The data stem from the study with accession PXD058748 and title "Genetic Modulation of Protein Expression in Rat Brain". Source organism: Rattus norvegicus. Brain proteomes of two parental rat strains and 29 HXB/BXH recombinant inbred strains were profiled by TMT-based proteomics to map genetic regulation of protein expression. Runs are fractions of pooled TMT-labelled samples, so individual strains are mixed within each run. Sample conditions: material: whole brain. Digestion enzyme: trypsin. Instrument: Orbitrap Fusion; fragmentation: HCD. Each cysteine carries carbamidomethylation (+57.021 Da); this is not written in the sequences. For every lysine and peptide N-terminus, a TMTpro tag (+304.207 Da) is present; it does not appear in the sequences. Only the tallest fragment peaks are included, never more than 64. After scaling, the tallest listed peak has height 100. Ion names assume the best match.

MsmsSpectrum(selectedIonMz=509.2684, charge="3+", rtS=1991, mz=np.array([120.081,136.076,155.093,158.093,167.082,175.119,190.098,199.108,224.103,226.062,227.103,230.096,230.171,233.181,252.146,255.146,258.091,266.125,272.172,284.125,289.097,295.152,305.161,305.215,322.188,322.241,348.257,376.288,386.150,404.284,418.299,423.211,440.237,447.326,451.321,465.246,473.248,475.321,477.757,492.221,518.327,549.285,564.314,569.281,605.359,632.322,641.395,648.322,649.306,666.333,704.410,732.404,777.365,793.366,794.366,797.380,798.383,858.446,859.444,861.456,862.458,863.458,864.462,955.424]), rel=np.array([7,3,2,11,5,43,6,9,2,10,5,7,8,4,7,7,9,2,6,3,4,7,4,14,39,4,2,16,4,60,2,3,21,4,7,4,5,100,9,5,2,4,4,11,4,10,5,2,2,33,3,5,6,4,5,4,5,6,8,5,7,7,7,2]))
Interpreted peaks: 175.119 = y1+ +R, 440.237 = y4+ +GAH, 569.281 = y5+ +E, 666.333 = y6+ +P, 404.284 = b1+ +V, 475.321 = b2+ +A, 732.404 = b4+ +PC, 158.093 = y1-NH3+, 295.152 = y2-NH3+, 423.211 = y4-NH3+, 648.322 = y6-H2O+, 649.306 = y6-NH3+, 777.365 = y7-NH3+, 376.288 = a1+, 447.326 = a2+, 704.410 = a4+, 199.108 = int PE-CO, 227.103 = int PE, 230.096 = int PC-CO, 258.091 = int PC, 266.125 = int GAH, 284.125 = int PEG, 289.097 = int CQ, 386.150 = int PCQ, 492.221 = int PEGAH, 305.215 = tag ion
Peptide call: VAPCQPEGAHR
Conf.: confident
Next best: -
Mods: only the fixed ones
Mass error: +2.7 ppm
Explained intensity: 63%
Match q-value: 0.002